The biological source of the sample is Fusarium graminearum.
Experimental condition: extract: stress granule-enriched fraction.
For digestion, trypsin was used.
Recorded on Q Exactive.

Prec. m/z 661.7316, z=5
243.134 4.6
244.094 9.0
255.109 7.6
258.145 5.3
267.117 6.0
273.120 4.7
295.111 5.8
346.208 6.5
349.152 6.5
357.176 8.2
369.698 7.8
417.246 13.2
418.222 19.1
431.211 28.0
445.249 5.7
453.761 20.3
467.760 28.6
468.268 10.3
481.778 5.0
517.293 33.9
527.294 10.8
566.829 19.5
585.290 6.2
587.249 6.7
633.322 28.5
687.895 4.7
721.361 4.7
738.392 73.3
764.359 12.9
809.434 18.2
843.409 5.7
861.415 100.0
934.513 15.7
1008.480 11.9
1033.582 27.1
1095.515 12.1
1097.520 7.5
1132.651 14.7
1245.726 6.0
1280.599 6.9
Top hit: AAIRDPNPVVVLENELMYGQSFPMSEAAQK
Chance of being right: 99%
Could also be: n/a
Chemical formula: C145H230N38O46S2 | Calculated monoisotopic mass: 3303.6268 Da | Intensity explained: 91% | Bond coverage: 17 of 29 | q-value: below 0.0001 | Observed mass: 3303.622 Da | Residues the ladder does not order: A1-D5, P6-N7, N14-E15, L16-Y18, G19-Q20, S25-E26, A28-K30
Fragment ions:
int LE: 243.134
int EN: 244.094
int GQS-H2O: 255.109
y(2)-NH3: 258.145
int MY-CO: 267.117
int GQS: 273.120
int MY: 295.111
y(3): 346.208
int YGQ: 349.152
int LEN: 357.176
b(7)++: 369.698
y(4): 417.246
b(8)++: 418.222
y(8)++: 431.211
b(9)++: 467.760
b(10)++: 517.293
b(5): 527.294
b(11)++: 566.829
int PMSEAA: 587.249
y(6): 633.322
b(13)++: 687.895
b(7)-NH3: 721.361
b(7): 738.392
y(7): 764.359
b(15)++: 809.434
y(8)-H2O: 843.409
y(8): 861.415
b(9): 934.513
y(9): 1008.480
b(10): 1033.582
y(10): 1095.515
b(11): 1132.651
b(12): 1245.726
y(12): 1280.599